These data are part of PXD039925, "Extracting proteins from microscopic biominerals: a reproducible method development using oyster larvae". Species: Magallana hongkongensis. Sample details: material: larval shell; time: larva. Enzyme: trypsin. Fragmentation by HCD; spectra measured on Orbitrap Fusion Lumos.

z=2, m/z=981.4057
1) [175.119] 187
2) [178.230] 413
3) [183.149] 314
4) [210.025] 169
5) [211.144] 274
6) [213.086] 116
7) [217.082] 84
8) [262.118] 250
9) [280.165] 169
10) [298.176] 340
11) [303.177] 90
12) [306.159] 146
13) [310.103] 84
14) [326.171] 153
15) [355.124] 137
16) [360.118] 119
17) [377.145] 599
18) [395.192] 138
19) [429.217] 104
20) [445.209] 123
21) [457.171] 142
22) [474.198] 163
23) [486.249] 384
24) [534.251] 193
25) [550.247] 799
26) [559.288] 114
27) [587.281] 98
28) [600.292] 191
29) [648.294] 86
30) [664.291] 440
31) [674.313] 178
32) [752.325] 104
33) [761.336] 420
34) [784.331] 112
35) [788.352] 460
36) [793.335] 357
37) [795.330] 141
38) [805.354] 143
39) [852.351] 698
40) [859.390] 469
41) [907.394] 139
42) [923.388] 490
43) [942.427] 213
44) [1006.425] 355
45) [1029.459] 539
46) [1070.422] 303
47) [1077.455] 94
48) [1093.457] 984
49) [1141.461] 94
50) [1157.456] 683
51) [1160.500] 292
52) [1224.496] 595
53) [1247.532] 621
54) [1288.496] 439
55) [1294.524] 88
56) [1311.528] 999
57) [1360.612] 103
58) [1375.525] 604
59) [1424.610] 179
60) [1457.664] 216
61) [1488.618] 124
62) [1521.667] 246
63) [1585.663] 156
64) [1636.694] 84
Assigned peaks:
y1 +R	175.119
y2 +M	306.159
y4 +PM(ox)	550.247
y5 +N	664.291
y6 +M	795.330
y7 +G	852.351
y8 +A	923.388
y9 +M(ox)	1070.422
y10 +S	1157.456
y11 +M	1288.496
y12 +S	1375.525
y13 +L	1488.618
y14 +P	1585.663
y14^2+	793.335
b2 +FN	262.118
b3 +D	377.145
b4 +P	474.198
b5 +L	587.281
b6 +S	674.313
b7 +M	805.354
y4-CH4SO	486.249
y5-CH4SO	600.292
y7-CH4SO	788.352
y8-CH4SO	859.390
y9-CH4SO	1006.425
y10-CH4SO	1093.457
y11-CH4SO	1224.496
y12-CH4SO	1311.528
y13-CH4SO	1424.610
y14-CH4SO	1521.667
y14-CH4SO^2+	761.336
y14-H2O^2+	784.331
y15-CH4SO	1636.694
b3-NH3	360.118
b4-NH3	457.171
a5	559.288
PL-CO internal	183.149
PL internal	211.144
DP internal	213.086
PLS-H2O internal	280.165
PLS internal	298.176
DPL internal	326.171
PLSM internal	429.217
ID: FNDPLSMSM(ox)AGMNPM(ox)MR (confidence 0.75); or FNDPLSMSM(ox)AGMNPMM(ox)R (confidence 0.15); or FNDPLSMSM(ox)AGM(ox)NPMMR (confidence 0.10)
These differ only in where the modification sits.